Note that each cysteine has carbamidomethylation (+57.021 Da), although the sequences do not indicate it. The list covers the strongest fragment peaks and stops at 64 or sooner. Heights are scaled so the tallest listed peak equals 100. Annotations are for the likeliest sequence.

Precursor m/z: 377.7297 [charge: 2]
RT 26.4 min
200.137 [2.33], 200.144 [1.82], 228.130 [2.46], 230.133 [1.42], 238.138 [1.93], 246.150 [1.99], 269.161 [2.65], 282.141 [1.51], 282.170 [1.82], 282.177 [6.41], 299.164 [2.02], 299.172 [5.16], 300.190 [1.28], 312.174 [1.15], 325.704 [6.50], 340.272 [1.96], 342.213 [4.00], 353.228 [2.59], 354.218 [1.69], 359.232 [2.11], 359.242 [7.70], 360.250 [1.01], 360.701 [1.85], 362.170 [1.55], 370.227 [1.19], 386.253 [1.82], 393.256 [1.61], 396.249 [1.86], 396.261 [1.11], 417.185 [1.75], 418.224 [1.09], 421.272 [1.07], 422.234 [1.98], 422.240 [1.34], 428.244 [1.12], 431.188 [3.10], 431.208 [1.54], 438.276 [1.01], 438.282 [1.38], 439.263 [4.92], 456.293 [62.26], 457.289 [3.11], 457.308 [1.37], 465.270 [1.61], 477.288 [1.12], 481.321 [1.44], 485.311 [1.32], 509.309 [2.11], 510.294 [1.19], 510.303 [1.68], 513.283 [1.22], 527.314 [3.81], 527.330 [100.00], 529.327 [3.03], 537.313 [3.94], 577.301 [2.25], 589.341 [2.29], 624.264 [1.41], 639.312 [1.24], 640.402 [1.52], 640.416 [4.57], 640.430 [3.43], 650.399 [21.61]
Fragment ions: 359.242 -> y(3) +LAR; 456.293 -> y(4) +P; 527.330 -> y(5) +A; 640.416 -> y(6) +I; 299.172 -> b(3) +NIA; 509.309 -> b(5) +PL; 342.213 -> y(3)-NH3; 438.282 -> y(4)-H2O; 439.263 -> y(4)-NH3; 510.303 -> y(5)-NH3; 282.141 -> b(3)-NH3; 200.137 -> a(2)
Call: NIAPLAR (99%)
Error: -6.5 ppm | Explained intensity: 62% | Bonds covered: 5 of 6 | Observed mass: 753.445 Da | Stretches of unproven order: A6-R7

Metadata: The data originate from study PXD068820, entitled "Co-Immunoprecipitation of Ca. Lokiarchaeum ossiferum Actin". Derived from Candidatus Lokiarchaeum ossiferum. Recorded for this sample: material: formaldehyde-crosslinked cell lysate; treatment: anti-Lokiactin antibody pull-down; extract: immunoprecipitation, on-bead digest. Proteolysis: trypsin. What were the spectra measured on? timsTOF HT.